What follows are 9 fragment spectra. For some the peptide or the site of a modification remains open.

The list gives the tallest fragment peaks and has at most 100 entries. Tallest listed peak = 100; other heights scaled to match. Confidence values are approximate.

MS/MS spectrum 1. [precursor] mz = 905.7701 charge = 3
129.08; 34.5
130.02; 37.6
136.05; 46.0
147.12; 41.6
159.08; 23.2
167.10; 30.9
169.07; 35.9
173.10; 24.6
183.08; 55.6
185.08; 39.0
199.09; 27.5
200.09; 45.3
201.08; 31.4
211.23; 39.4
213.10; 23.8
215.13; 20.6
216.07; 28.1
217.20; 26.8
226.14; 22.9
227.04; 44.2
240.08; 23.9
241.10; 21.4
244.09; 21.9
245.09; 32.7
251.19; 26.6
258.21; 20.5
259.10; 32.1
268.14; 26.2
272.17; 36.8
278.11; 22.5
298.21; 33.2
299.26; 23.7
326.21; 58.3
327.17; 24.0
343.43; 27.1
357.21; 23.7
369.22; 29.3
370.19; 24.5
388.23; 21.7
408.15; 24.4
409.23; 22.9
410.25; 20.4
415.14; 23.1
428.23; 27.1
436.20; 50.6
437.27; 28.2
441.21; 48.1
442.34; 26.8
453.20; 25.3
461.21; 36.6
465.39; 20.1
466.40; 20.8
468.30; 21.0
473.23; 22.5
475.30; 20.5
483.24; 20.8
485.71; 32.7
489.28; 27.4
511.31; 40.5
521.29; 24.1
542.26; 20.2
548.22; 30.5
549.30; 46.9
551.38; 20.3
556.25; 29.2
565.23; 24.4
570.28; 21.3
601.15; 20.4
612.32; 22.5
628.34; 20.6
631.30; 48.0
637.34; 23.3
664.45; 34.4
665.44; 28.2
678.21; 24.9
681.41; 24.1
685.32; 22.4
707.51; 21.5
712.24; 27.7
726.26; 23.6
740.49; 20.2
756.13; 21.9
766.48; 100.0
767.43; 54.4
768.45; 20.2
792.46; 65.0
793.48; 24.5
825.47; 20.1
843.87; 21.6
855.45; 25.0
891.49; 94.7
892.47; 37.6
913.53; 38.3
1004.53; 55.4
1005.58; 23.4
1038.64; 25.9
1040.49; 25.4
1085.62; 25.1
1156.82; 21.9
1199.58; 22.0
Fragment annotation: 766.48 [y6]; 891.49 [b8]; 792.46 [b7]; 183.08 [b2-NH3]; 1004.53 [b9]; 767.43 [y6 iso1]; 436.20 [b4]; 441.21 [y3]; 549.30 [b5]; 136.05 [Y immonium]; 200.09 [b2]; 147.12 [y1]; 913.53 [y7]; 892.47 [b8 iso1]; 129.08 [y1-H2O]; 664.45 [b6]; 556.25 [y4]; 1085.62 [y9]; 793.48 [b7 iso1]; 521.29 [a5]; 1005.58 [b9 iso1]; 278.11 [y2]; 685.32 [b12 2+]; 1199.58 [y10]
Best hit: AQVHLDQVITS(ph)PFNTAFPLDYMK (probable, 85%); or AQVHLDQVIT(ph)SPFNTAFPLDYMK (outside chance, 15%)
Too few site-determining ions to place the modification firmly.
Modifications: phosphorylation on S11 | Precursor mass error: +2.6 ppm | Observed mass: 2714.288 Da | Residues the ladder does not order: A1-Q2, V3-H4, T10-P12, T15-A16, P18-L19

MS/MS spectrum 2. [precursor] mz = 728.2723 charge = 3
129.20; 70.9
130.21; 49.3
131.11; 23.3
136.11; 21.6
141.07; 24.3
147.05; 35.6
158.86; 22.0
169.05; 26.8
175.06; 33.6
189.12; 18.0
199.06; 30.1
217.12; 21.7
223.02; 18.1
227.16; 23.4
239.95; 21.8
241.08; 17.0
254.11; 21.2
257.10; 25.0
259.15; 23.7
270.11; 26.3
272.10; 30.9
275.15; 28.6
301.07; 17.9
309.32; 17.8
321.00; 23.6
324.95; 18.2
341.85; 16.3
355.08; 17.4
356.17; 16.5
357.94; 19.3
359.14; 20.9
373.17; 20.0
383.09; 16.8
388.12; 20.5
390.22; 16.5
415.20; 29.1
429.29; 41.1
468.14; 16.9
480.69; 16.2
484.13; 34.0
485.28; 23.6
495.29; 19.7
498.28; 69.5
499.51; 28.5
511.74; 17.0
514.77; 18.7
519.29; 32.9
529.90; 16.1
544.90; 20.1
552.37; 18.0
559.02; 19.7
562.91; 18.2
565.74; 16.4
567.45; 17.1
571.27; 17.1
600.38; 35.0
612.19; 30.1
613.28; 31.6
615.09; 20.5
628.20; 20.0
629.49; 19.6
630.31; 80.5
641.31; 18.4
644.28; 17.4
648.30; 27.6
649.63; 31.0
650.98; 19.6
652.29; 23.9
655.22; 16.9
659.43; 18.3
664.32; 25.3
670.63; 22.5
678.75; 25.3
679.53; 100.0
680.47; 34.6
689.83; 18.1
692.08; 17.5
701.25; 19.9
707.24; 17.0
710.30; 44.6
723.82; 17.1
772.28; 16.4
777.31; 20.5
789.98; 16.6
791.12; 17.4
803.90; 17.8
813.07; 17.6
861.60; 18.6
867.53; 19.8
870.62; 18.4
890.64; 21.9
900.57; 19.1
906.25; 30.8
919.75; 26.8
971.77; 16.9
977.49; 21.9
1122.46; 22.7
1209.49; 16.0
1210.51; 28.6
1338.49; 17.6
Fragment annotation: 630.31 [b12-H2O 2+ or y5-H2O]; 147.05 [y1]; 519.29 [y4]; 906.25 [y7 or b17-H3PO4 2+]; 275.15 [y2]; 648.30 [y5]; 270.11 [b3-H2O]; 1122.46 [y9]; 777.31 [y6]; 373.17 [y3-NH3]; 861.60 [y14 2+]; 1338.49 [y11]; 390.22 [y3]; 1209.49 [y10]
Best hit: ASESSS(ph)SEESSEEEEEDKK (outside chance, 25%); or ASESS(ph)SSEESSEEEEEDKK (outside chance, 25%); or ASES(ph)SSSEESSEEEEEDKK (outside chance, 20%); or ASESSSS(ph)EESSEEEEEDKK (outside chance, 15%)
Too few site-determining ions to place the modification firmly.
Observed mass: 2181.795 Da

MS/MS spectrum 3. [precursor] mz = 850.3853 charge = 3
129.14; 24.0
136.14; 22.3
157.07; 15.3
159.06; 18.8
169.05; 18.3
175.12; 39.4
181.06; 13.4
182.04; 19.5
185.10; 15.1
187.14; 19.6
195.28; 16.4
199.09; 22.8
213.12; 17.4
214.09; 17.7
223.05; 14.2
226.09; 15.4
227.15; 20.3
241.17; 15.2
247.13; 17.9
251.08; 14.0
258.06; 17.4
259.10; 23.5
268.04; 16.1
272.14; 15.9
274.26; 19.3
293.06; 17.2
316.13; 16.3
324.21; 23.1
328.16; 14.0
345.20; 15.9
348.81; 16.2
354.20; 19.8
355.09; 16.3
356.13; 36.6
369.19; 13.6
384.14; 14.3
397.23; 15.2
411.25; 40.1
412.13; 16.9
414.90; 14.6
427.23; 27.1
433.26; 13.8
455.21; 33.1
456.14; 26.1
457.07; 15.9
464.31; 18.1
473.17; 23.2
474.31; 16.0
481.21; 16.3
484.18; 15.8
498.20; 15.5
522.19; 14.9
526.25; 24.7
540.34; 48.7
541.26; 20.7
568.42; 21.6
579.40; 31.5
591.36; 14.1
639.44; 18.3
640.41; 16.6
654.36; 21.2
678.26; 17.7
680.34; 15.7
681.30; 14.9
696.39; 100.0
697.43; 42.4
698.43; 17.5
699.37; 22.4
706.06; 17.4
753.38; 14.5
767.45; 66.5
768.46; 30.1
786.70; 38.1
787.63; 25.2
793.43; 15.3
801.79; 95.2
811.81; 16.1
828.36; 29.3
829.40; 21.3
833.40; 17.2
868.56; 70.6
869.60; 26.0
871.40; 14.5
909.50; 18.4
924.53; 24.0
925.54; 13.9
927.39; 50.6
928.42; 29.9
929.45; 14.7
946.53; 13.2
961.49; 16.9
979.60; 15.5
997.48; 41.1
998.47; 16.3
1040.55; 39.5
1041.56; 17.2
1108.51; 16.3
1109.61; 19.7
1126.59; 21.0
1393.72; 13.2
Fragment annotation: 696.39 [y6]; 868.56 [y8]; 767.45 [y7]; 927.39 [b16 2+ or b8]; 540.34 [y4]; 697.43 [y6 iso1]; 997.48 [y9]; 411.25 [y3]; 1040.55 [b9]; 175.12 [y1]; 455.21 [b4-H2O]; 768.46 [y7 iso1]; 828.36 [b7]; 869.60 [y8 iso1]; 473.17 [b4]; 199.09 [b2-NH3]; 699.37 [b6]; 1126.59 [y10]; 541.26 [y4 iso1]; 274.26 [y2]; 639.44 [y5]; 464.31 [b8 2+]; 1041.56 [b9 iso1]; 998.47 [y9 iso1]; 1108.51 [y10-H2O]; 348.81 [y6 2+]; 811.81 [y14 2+]; 345.20 [b3]; 157.07 [y1-H2O]; 414.90 [b7 2+]; 328.16 [b3-NH3]
Best hit: KSEQPEEVLSS(ph)EEETAGVEHVR (favoured, 70%); or KSEQPEEVLS(ph)SEEETAGVEHVR (outside chance, 30%)
Too few site-determining ions to place the modification firmly.
Observed mass: 2548.134 Da

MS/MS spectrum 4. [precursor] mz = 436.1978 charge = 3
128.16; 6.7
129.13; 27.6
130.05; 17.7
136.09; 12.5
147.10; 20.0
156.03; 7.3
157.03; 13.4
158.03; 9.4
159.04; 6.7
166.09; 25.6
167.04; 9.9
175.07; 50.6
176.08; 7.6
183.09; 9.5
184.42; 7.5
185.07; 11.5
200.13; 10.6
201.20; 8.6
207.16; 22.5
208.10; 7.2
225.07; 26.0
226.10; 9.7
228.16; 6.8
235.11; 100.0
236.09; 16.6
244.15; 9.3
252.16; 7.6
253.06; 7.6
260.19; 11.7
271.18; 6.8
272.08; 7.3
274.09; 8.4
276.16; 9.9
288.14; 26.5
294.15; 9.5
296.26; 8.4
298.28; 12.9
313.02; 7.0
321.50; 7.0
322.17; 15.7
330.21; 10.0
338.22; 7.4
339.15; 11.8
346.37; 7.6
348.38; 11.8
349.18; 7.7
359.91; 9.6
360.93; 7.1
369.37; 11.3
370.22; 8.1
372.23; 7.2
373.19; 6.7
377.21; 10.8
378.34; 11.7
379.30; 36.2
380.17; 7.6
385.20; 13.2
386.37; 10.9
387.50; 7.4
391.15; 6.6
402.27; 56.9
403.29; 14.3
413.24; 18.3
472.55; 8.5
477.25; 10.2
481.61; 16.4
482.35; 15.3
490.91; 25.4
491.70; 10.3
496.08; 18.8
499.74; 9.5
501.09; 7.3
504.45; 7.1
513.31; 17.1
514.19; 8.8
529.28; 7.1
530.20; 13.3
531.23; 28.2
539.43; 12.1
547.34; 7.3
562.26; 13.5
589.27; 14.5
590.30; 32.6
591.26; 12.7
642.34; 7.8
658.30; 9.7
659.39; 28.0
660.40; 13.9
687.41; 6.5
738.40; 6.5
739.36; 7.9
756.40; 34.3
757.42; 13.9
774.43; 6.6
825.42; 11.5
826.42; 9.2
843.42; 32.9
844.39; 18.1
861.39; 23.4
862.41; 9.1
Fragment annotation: 402.27 [y3]; 175.07 [y1]; 531.23 [y4]; 288.14 [y2]; 403.29 [y3 iso1]; 157.03 [y1-H2O]; 183.09 [a2]; 296.26 [b6-H3PO4 2+]; 271.18 [y2-NH3]
Best hit: IPHS(ph)SSSENIR (outside chance, 30%); or IPHSSSS(ph)ENIR (outside chance, 25%); or IPHSSS(ph)SENIR (outside chance, 20%); or IPHSS(ph)SSENIR (outside chance, 20%)
Too few site-determining ions to place the modification firmly.
Observed mass: 1305.572 Da

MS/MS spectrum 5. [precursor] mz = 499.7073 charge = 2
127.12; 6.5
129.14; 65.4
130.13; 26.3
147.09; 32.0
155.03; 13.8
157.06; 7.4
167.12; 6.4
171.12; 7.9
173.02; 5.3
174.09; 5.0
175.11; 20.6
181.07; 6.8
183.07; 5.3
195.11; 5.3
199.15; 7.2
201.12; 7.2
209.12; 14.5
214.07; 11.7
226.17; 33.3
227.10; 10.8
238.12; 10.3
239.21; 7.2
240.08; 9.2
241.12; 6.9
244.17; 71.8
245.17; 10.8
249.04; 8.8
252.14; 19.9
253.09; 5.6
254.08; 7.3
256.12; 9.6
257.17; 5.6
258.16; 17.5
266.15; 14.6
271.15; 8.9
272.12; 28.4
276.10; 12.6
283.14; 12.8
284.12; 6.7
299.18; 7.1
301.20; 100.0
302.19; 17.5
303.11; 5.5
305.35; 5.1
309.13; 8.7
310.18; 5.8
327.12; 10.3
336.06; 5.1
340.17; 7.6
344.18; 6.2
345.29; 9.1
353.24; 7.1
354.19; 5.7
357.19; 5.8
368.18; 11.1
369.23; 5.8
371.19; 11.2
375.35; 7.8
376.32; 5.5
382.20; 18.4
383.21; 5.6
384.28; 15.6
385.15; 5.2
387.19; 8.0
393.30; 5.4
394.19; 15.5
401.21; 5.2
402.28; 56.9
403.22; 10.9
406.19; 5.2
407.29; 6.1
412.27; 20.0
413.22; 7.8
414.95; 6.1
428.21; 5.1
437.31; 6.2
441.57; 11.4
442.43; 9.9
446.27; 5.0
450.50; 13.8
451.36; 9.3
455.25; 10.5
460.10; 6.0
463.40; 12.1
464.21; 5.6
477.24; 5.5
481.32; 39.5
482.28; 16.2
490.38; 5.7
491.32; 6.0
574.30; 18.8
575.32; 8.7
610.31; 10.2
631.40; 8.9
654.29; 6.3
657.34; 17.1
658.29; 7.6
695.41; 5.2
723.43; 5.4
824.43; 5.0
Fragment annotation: no ion series assigned
Best hit: no reliable match
Observed mass: 997.400 Da

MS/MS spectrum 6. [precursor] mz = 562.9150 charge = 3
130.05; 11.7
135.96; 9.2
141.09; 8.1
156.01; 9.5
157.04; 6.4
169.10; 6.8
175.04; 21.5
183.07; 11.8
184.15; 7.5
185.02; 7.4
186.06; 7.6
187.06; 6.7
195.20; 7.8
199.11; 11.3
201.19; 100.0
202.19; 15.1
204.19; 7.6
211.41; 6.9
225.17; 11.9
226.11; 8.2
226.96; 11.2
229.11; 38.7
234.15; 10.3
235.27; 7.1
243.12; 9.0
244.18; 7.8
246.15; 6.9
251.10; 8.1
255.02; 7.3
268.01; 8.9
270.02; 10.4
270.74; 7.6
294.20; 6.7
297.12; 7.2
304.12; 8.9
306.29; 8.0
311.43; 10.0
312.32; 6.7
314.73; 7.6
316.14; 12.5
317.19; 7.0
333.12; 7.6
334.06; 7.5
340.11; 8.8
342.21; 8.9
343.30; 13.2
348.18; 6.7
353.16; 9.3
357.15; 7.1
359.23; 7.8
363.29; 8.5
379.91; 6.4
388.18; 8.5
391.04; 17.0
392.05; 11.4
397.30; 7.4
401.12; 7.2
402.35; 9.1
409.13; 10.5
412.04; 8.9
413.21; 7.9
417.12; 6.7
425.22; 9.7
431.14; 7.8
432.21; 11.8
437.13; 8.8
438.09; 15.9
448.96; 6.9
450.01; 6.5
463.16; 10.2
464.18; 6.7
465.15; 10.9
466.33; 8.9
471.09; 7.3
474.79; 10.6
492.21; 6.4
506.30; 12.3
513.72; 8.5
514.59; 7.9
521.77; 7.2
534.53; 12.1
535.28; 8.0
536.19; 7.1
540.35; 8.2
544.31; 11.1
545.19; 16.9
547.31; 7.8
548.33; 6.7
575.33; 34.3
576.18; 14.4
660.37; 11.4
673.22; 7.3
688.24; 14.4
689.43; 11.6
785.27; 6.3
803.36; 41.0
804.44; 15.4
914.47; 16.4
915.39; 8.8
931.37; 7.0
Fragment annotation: no ion series assigned
Best hit: no confident match
Observed mass: 1685.723 Da

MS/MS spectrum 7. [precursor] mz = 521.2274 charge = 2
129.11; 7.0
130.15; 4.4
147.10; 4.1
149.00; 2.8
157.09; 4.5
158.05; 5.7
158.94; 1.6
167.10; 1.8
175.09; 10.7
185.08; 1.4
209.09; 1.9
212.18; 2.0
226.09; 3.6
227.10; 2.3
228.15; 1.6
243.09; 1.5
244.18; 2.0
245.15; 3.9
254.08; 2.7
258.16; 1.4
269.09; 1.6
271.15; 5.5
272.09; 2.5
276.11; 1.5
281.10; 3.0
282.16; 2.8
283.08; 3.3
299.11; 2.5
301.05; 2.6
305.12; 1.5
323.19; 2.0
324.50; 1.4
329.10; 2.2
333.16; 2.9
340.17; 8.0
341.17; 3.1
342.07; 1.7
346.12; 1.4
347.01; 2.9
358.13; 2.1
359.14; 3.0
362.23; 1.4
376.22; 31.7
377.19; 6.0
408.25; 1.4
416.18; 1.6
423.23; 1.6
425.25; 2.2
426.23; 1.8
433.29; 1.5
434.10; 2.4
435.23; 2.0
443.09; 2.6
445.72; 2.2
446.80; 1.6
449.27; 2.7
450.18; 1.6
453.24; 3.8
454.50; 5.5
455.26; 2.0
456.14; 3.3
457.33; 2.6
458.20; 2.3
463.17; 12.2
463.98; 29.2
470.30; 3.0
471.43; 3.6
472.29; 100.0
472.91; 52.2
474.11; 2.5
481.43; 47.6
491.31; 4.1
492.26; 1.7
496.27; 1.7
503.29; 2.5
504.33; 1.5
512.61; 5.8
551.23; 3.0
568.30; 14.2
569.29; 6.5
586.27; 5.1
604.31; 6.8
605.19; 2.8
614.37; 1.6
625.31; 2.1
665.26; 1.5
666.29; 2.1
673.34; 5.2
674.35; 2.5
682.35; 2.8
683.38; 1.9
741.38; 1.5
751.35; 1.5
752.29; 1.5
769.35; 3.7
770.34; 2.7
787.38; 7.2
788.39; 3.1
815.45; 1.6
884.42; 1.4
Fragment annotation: 472.29 [precursor-H3PO4 2+]; 376.22 [y4]; 568.30 [b5-H3PO4]; 175.09 [y1]; 340.17 [b3-H3PO4]; 787.38 [y8-H3PO4]; 129.11 [a1]; 604.31 [y6]; 569.29 [b5-H3PO4 iso1]; 377.19 [y4 iso1]; 158.05 [y1-NH3]; 271.15 [b2]; 673.34 [y7-H3PO4]; 586.27 [y6-H2O]; 157.09 [y1-H2O]; 491.31 [y5]; 245.15 [y2-NH3]; 453.24 [b4-H3PO4]; 769.35 [b8-H3PO4]; 788.39 [y8-H3PO4 iso1]; 551.23 [b4]; 359.14 [y4-NH3]; 605.19 [y6 iso1]; 682.35 [b7-H3PO4]; 254.08 [b2-NH3]; 674.35 [y7-H3PO4 iso1]; 625.31 [b6-H3PO4]; 666.29 [b5]; 492.26 [y5 iso1]
Best hit: RNS(ph)LDGGSR (secure, 99%)
Modifications: phosphorylation on S3 | Precursor mass error: +0.2 ppm | Observed mass: 1040.440 Da | Residues the ladder does not order: R1-N2, G6-S8

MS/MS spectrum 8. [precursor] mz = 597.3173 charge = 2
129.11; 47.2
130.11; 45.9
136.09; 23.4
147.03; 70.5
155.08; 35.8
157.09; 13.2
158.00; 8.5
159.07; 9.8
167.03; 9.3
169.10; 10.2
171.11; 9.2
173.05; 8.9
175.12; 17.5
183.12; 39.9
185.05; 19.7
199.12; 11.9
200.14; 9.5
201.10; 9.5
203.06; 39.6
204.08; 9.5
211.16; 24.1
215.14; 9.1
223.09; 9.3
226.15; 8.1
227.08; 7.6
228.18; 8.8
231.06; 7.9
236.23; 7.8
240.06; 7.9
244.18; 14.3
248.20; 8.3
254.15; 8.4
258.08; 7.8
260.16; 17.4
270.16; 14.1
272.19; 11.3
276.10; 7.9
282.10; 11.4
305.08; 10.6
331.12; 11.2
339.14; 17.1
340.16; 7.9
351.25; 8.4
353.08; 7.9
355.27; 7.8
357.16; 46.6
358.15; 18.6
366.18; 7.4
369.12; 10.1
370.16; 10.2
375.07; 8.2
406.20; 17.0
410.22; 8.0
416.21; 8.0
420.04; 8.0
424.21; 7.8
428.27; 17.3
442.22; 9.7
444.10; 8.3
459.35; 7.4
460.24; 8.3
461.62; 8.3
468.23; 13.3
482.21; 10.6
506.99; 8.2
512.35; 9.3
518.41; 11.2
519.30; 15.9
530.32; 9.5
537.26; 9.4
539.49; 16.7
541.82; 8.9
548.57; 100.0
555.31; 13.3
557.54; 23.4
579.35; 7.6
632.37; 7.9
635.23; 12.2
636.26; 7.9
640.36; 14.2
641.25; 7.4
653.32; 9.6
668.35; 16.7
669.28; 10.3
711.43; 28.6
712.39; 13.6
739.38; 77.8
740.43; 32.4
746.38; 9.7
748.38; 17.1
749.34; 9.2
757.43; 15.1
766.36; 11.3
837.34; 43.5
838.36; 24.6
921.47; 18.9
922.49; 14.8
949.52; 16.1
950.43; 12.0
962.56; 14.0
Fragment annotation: 548.57 [precursor-H3PO4 2+]; 739.38 [b7-H3PO4]; 147.03 [y1]; 129.11 [y1-H2O]; 357.16 [y3]; 837.34 [b7]; 740.43 [b7-H3PO4 iso1]; 838.36 [b7 iso1]; 260.16 [y2]; 428.27 [y4]; 668.35 [b6-H3PO4]; 949.52 [b9-H3PO4]; 199.12 [a2]; 766.36 [b6]; 410.22 [y4-H2O]; 258.08 [y5 2+]; 366.18 [a3]
Best hit: IIS(ph)RESAPIK (uncertain, 55%); or IISRES(ph)APIK (uncertain, 45%)
Too few site-determining ions to place the modification firmly.
Observed mass: 1192.620 Da

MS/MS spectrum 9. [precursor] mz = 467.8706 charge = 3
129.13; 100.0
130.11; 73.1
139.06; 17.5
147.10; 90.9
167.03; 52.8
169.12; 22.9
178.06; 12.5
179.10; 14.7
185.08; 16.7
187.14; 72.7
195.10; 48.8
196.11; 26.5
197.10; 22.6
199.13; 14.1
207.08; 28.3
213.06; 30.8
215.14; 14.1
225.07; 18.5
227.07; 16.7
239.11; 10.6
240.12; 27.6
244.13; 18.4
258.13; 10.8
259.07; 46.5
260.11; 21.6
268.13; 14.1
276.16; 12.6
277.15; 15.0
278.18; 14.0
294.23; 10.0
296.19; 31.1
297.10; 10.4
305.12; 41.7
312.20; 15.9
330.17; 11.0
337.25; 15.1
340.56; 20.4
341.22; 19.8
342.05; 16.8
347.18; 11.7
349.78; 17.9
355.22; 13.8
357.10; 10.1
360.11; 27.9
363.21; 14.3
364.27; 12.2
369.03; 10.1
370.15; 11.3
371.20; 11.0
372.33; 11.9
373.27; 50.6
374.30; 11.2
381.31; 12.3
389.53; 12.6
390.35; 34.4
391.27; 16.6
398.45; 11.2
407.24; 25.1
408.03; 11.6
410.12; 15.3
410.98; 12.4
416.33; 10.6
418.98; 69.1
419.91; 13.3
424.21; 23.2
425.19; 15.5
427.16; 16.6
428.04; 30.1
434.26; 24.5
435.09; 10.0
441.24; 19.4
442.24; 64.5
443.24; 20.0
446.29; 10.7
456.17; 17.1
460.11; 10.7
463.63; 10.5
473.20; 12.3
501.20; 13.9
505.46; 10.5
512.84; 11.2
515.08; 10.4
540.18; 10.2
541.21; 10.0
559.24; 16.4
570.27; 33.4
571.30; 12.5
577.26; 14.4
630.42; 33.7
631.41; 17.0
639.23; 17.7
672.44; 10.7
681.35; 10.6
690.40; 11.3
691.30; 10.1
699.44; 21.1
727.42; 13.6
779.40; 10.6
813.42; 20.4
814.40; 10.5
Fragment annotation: 129.13 [y1-H2O]; 147.10 [y1]; 187.14 [y3 2+]; 442.24 [y4-H3PO4]; 373.27 [y3]; 259.07 [b2-H2O or y2-NH3]; 443.24 [y4-H3PO4 iso1]; 456.17 [y7 2+]; 277.15 [b2]; 276.16 [y2]; 374.30 [y3 iso1]; 512.84 [y8 2+]; 540.18 [y4]
Best hit: EM(ox)TLDQKS(ph)PEK (secure, 98%)
Modifications: oxidation on M2 and phosphorylation on S8 | Precursor mass error: +0.4 ppm | Observed mass: 1400.590 Da | Residues the ladder does not order: E1-M2, D5-K7

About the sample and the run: Sample origin: Mus musculus. For these measurements the instrument was Orbitrap Fusion Lumos. Fragment m/z values are accurate only to about 0.5.